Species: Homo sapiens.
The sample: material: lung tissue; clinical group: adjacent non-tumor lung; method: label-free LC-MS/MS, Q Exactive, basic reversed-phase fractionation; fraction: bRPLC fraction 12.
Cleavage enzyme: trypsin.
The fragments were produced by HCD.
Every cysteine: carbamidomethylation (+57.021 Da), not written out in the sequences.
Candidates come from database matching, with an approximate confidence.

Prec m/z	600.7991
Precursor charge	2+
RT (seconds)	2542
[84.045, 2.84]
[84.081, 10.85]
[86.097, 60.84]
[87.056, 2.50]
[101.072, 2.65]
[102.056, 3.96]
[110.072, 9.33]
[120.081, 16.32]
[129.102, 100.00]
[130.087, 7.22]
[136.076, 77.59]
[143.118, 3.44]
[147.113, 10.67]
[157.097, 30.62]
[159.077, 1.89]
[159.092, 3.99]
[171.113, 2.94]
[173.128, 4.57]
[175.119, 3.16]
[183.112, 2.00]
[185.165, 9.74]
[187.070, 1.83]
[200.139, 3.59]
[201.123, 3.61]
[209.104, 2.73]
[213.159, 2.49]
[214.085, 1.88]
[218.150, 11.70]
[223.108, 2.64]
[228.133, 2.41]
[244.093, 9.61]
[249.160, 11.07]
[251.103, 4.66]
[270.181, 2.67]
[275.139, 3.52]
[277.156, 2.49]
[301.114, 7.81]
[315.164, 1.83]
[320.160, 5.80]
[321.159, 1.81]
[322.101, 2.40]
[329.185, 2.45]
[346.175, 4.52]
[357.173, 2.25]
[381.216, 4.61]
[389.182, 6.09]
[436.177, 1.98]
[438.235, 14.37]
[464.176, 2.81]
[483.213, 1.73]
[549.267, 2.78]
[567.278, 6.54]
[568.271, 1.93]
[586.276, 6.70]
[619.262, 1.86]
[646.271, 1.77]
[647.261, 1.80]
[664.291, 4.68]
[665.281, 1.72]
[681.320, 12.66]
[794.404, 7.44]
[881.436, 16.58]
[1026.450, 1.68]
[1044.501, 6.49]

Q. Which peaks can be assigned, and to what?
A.
147.113 → y1
218.150 → y2
381.216 → y3
438.235 → y4
567.278 → y5
681.320 → y6
794.404 → y7
881.436 → y8
1044.501 → y9
157.097 → b1
320.160 → b2
130.087 → y1-NH3
200.139 → y2-H2O
201.123 → y2-NH3
549.267 → y5-H2O
275.139 → y5-H2O^2
664.291 → y6-NH3
389.182 → b3-H2O
129.102 → a1
159.077 → int EG-CO
187.070 → int EG
223.108 → int YS-CO
228.133 → int LN
244.093 → int NE
251.103 → int YS
301.114 → int NEG
315.164 → int SLN
464.176 → int NEGY
84.045 → imm E-H2O
84.081 → imm K-NH3
86.097 → imm L/I
87.056 → imm N
102.056 → imm E
136.076 → imm Y

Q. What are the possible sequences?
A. [Carbamyl]-IYSLNEGYAK
Reliability: 99%
Could also be: n/a

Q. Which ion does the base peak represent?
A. m/z 129.102 is identified as a1, representing the first residue (I), charge 1+, minus CO.

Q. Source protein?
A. Fructose-1,6-bisphosphatase isozyme 2 (FBP2, O00757), residues 209 to 218.

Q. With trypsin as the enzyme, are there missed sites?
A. Missed cleavages: none.

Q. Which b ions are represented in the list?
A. b1 and b2.